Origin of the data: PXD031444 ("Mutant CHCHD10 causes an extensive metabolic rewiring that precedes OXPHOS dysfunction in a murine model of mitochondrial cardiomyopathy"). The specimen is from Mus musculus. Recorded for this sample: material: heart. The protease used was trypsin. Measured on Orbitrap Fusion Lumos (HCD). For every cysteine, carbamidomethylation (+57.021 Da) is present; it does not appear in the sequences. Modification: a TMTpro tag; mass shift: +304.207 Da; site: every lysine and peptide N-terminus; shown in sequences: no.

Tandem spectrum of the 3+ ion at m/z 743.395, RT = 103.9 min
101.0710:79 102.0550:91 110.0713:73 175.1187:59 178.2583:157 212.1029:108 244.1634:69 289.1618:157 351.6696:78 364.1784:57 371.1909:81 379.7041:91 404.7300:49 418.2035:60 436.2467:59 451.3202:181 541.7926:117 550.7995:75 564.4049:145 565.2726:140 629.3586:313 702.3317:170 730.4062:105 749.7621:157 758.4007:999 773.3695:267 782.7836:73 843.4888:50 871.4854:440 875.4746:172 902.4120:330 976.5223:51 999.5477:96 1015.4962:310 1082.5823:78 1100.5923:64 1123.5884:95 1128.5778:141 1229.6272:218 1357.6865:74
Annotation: 175.1187 y1+ +R; 289.1618 y2+ +N; 418.2035 y3+ +E; 565.2726 y4+ +F; 702.3317 y5+ +H; 351.6696 y5++; 773.3695 y6+ +A; 902.4120 y7+ +E; 1015.4962 y8+ +I; 1128.5778 y9+ +L; 1229.6272 y10+ +T; 1357.6865 y11+ +Q; 629.3586 b3+ +D(-h2o)LN; 758.4007 b4+ +E; 871.4854 b5+ +L; 999.5477 b6+ +Q; 1100.5923 b7+ +T; 1082.5823 b7-H2O+; 730.4062 a4+; 843.4888 a5+; 371.1909 internal ELQ; 101.0710 Q immonium; 102.0550 E immonium; 110.0713 H immonium
Call: D(-h2o)LNELQTLIEAHFENR, 85%
Modifications: dehydration on D1; Monoisotopic mass: 2227.1558 Da; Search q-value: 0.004; Species: Mus musculus; Measured neutral mass: 2227.163 Da